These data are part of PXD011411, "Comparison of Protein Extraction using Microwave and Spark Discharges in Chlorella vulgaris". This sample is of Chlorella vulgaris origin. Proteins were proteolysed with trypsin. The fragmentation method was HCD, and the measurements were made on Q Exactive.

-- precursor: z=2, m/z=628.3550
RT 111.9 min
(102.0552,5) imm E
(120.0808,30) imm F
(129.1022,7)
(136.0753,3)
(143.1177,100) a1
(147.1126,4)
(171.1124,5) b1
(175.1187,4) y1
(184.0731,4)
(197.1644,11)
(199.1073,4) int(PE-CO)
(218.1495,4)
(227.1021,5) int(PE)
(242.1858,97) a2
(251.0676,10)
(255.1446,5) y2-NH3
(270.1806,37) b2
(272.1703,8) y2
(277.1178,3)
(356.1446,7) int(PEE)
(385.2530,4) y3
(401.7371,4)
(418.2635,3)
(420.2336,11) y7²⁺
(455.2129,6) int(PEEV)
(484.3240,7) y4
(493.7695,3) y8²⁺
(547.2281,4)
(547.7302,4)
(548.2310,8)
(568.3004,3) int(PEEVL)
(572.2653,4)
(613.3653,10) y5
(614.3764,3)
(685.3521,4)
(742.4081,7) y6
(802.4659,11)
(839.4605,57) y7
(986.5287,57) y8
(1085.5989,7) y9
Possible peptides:
1) [Carbamidomethyl]-LVFPEEVLPR [fair, 80%]
Measured neutral mass: 1254.695 Da